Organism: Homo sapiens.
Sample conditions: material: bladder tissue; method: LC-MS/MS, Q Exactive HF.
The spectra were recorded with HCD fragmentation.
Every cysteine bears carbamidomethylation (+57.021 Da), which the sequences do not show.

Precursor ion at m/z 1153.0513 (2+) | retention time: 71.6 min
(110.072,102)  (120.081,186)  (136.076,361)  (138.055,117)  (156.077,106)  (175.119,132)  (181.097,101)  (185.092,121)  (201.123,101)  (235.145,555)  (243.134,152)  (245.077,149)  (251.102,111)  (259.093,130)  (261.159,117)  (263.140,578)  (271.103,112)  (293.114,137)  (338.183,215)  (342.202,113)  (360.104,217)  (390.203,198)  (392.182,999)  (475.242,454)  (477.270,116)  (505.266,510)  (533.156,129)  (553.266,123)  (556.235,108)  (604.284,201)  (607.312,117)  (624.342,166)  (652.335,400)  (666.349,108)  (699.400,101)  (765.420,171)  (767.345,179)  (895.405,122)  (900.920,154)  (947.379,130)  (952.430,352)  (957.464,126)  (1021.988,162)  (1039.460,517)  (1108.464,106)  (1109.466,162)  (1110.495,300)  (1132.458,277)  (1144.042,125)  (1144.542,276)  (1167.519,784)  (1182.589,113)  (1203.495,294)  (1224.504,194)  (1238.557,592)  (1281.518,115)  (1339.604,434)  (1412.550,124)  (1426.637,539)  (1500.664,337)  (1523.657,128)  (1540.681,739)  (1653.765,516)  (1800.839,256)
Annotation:
| m/z | ion |
|---|---|
| 338.183 | y2 +RY |
| 475.242 | y3 +H |
| 604.284 | y4 +E |
| 767.345 | y5 +Y |
| 895.405 | y7 +GA |
| 952.430 | y8 +G |
| 1039.460 | y9 +S |
| 1110.495 | y10 +A |
| 1167.519 | y11 +G |
| 1238.557 | y12 +A |
| 1339.604 | y13 +T |
| 1426.637 | y14 +S |
| 1540.681 | y15 +N |
| 1653.765 | y16 +L |
| 1800.839 | y17 +F |
| 900.920 | y17^2 |
| 957.464 | y18^2 +L |
| 1021.988 | y19^2 +E |
| 263.140 | b2 +YV |
| 392.182 | b3 +E |
| 505.266 | b4 +L |
| 652.335 | b5 +F |
| 765.420 | b6 +L |
| 1523.657 | y15-17 |
| 235.145 | a2 |
| 477.270 | a4 |
| 624.342 | a5 |
| 1144.042 | prec-18^2 |
| 1144.542 | prec-17^2 |
| 243.134 | int(EL) |
| 261.159 | int(LF) |
| 293.114 | int(YE) |
| 342.202 | int(VEL) |
| 390.203 | int(ELF) |
| 110.072 | imm(H) |
| 120.081 | imm(F) |
| 136.076 | imm(Y) |
Sequence: YVELFLNSTAGASGGAYEHRY
Match probability: 0.99
Formula: C104H149N27O33; Mass error: +3.0 ppm; Explained intensity: 75%; Backbone bonds with an ion: 17 of 20; From protein: Heterogeneous nuclear ribonucleoprotein H (HNRNPH1, P31943); Protein positions: 356-376; Measured neutral mass: 2304.088 Da; Order not shown by the fragments: Y1-V2, G15-A16, R20-Y21